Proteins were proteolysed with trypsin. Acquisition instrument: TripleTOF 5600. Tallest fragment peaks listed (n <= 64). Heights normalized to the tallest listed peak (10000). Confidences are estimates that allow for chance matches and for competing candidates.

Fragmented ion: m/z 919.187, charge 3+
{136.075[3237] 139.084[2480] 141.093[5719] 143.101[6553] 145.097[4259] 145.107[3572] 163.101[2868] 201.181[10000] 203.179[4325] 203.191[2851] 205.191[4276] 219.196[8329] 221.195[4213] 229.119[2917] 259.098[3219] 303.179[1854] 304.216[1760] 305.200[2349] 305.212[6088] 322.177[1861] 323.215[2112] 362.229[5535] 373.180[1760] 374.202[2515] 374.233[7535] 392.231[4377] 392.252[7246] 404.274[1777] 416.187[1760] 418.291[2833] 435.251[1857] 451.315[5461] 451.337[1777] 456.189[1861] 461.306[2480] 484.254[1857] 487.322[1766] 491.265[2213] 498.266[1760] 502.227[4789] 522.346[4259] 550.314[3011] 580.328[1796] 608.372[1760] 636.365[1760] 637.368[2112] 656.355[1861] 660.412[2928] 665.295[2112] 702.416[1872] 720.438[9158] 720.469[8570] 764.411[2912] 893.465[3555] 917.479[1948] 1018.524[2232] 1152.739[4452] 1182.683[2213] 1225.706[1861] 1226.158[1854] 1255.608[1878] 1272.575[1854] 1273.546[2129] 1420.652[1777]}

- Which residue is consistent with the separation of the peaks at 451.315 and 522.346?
  Gap of 71.031 observed, consistent with residue mass 71.037 for alanine (A).

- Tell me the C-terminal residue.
  Lysine, written K.

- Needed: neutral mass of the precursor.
  2754.539 Da, from (m/z − 1.00728) × 3.

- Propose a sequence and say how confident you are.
  (itraq8)-SPFQEYTDFLAK(itraq8)PTAK(itraq8)
Estimated confidence: near certain, 99%

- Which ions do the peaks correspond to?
  y1 +K(itraq8) at 451.315, y2 +A at 522.346, y4 +PT at 720.469, y5 +K(itraq8) at 1152.739, b1 +(itraq8)-S at 392.252, b3 +PF at 636.365, b4 +Q at 764.411, b5 +E at 893.465, a2 at 461.306, a3 at 608.372, int. PFQE at 502.227, int. PFQEY at 665.295, immonium Y at 136.075, intact tag at 305.212

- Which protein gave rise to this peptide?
  Small ribosomal subunit protein uS5 (Ahy_B03g062458, A0A444ZUC4), residues 247 to 262.

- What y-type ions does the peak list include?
  y1, y2, y4 and y5.